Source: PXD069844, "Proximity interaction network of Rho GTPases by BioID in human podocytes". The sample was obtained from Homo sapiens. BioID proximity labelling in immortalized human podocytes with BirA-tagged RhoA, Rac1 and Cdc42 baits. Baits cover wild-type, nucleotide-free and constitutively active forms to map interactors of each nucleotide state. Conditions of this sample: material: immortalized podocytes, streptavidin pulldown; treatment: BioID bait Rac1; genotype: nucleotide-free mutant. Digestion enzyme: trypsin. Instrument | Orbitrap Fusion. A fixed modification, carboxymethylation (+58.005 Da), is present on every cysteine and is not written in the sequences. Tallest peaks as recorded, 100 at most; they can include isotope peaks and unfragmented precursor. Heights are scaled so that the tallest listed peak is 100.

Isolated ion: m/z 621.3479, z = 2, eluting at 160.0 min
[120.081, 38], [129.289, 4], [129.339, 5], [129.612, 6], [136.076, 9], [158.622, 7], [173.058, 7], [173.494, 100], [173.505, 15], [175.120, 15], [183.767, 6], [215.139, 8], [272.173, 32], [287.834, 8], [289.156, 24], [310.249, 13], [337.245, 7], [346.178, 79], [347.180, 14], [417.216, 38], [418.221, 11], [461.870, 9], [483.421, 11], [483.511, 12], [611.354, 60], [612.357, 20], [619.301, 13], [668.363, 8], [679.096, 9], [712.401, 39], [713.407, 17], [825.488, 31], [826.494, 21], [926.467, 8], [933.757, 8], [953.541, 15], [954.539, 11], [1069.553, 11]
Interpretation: [Formyl]-LFGALTPLEPR, 0.90
Chemical formula: C58H92N14O16 | Calculated monoisotopic mass: 1240.6816 Da | Precursor mass error: -0.3 ppm | Intensity explained: 63% | Species: Homo sapiens
Fragment ions: immonium F at 120.081, y1 at 175.120, internal-LT at 215.139, y2 at 272.173, b2 at 289.156, b3 at 346.178, b3 iso1 at 347.180, b4 at 417.216, b4 iso1 at 418.221, y5 at 611.354, y5 iso1 at 612.357, y6 at 712.401, y6 iso1 at 713.407, y7 at 825.488, y7 iso1 at 826.494, y9 at 953.541, y9 iso1 at 954.539